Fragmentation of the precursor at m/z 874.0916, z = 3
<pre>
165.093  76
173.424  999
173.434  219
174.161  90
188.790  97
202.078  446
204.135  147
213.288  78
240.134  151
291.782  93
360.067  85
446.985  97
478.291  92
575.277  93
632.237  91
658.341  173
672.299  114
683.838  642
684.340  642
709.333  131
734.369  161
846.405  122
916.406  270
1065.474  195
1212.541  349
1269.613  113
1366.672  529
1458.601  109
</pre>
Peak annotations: 684.340 [y13++ isotope], 683.838 [y13++], 1366.672 [y13], 916.406 [b8], 658.341 [y6], 240.134 [internal PAA], 204.135 [y2], 846.405 [y8], 672.299 [b6-H2O], 1269.613 [y12], 575.277 [b5]
Leading candidate: QAFLDDPEPAAVPPTPQGMPEEVGK
Posterior probability: 0.90
Next best: n/a
Mods: none | Precursor error: +0.1 ppm | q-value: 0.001 | Measured neutral mass: 2619.253 Da
Probably co-isolated: AAFDMFDTDGGGDISTK [z=2] - 734.369 [y8], 1065.474 [y11], 1212.541 [y12], 1458.601 [y14]

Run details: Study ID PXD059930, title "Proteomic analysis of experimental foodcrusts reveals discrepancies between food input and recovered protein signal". Cleaved with trypsin. Acquired on Orbitrap Fusion with HCD.